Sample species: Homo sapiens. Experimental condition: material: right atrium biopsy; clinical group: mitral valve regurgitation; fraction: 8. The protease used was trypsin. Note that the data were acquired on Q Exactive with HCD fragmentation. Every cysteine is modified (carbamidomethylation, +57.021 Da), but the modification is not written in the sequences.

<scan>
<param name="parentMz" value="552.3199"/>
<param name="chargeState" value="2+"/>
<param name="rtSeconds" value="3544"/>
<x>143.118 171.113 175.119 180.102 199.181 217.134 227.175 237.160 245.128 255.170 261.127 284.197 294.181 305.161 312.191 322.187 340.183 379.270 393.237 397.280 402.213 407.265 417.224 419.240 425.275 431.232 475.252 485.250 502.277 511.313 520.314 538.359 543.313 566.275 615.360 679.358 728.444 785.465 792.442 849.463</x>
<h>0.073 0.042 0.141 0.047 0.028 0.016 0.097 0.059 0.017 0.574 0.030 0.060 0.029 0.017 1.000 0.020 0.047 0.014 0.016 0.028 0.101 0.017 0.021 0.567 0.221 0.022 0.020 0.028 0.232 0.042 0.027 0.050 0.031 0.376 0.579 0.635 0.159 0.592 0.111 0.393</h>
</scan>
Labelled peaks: y1 +R = 175.119 | y2 +F = 322.187 | y3 +P = 419.240 | y4 +M(ox) = 566.275 | y5 +L = 679.358 | y5++ = 340.183 | y6 +L = 792.442 | y7 +G = 849.463 | b2 +(fo)-LL = 255.170 | b3 +G = 312.191 | b4 +L = 425.275 | b5 +L = 538.359 | y2-NH3 = 305.161 | y3-NH3 = 402.213 | y4-CH4SO = 502.277 | y5-CH4SO = 615.360 | y6-CH4SO = 728.444 | y7-CH4SO = 785.465 | b2-H2O = 237.160 | b3-H2O = 294.181 | b4-H2O = 407.265 | a2 = 227.175 | a3 = 284.197 | a4 = 397.280 | precursor-CH4SO++ = 520.314 | precursor-H2O++ = 543.313 | internal-LG-CO = 143.118 | internal-LG = 171.113 | internal-PF-CO = 217.134 | internal-PF = 245.128 | internal-LM(ox) = 261.127 | internal-GLLM(ox) = 431.232
Suggested sequence: (fo)-LLGLLM(ox)PFR [probable]
Modified residues: formylation on the N-terminus and oxidation on M6; Precursor error: +3.9 ppm; Protein match: [Pyruvate dehydrogenase [acetyl-transferring]]-phosphatase 1, mitochondrial (PDP1, Q9P0J1); Position in protein: 343-351; Taxon: Homo sapiens